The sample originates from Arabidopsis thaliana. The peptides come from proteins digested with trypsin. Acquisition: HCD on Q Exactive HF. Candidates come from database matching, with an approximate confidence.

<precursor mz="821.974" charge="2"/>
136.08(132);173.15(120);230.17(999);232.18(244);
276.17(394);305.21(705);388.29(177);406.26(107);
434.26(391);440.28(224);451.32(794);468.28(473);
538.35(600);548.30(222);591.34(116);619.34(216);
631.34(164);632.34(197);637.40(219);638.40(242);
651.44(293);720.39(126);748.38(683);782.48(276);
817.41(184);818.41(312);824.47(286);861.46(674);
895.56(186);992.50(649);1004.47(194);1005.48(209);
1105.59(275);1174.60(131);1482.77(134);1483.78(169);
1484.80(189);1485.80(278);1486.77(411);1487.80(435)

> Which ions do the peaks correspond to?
[(451.32, "y1 +K[TMTpro]"), (538.35, "y2 +S"), (651.44, "y3 +I"), (782.48, "y4 +M"), (895.56, "y5 +L"), (434.26, "b1 +[TMTpro]-E"), (548.30, "b2 +N"), (619.34, "b3 +A"), (748.38, "b4 +E"), (861.46, "b5 +L"), (992.50, "b6 +M"), (1105.59, "b7 +I"), (406.26, "a1"), (591.34, "a3"), (720.39, "a4"), (305.21, "whole tag")]

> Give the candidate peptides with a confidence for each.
{"[TMTpro]-ENAELMISK[TMTpro]": 0.99}

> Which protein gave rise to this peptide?
Haloacid dehalogenase-like hydrolase domain-containing protein Sgpp (SGPP, Q9ZVJ5), residues 136 to 144 (not unique: other genes encoding it, 3).